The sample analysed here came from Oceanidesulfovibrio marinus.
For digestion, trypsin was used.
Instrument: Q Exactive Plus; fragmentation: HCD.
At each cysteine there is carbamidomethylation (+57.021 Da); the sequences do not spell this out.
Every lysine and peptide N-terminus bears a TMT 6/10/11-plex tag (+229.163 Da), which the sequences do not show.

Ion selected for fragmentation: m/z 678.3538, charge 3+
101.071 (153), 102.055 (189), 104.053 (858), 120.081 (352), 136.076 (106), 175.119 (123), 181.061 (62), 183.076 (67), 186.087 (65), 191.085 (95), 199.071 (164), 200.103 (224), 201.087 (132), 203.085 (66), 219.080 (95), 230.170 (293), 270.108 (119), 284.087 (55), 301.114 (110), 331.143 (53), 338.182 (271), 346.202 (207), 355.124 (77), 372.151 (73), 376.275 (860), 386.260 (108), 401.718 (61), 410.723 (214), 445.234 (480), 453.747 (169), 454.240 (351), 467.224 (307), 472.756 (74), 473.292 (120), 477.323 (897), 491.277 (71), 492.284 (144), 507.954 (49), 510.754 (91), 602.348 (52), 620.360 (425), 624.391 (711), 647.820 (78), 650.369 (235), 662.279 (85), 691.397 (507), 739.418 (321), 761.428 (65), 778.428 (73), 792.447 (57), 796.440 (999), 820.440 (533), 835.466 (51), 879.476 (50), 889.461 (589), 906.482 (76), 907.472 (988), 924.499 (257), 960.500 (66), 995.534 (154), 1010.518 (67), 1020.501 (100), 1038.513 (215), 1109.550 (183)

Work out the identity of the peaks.
376.275 is y1 +K | 477.323 is y2 +T | 624.391 is y3 +F | 739.418 is y4 +D | 796.440 is y5 +G | 924.499 is y6 +Q | 995.534 is y7 +A | 386.260 is b2 +GV | 473.292 is b3 +S | 620.360 is b4 +F | 691.397 is b5 +A | 820.440 is b6 +E | 907.472 is b7 +S | 1038.513 is b8 +M | 1109.550 is b9 +A | 778.428 is y5-H2O | 906.482 is y6-H2O | 453.747 is y6-H2O^2 | 454.240 is y6-NH3^2 | 602.348 is b4-H2O | 889.461 is b7-H2O | 1020.501 is b8-H2O | 792.447 is a6 | 879.476 is a7 | 1010.518 is a8 | 183.076 is AE-H2O internal | 186.087 is QG internal | 191.085 is SM-CO internal | 200.103 is AQ internal | 201.087 is AE internal | 203.085 is MA internal | 219.080 is SM internal | 301.114 is QGD internal | 331.143 is MAQ internal | 372.151 is AQGD internal | 101.071 is immonium Q | 102.055 is immonium E | 104.053 is immonium M | 120.081 is immonium F | 230.170 is tag ion

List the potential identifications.
GVSFAESMAQGDFTK
Assignment confidence: high, 99%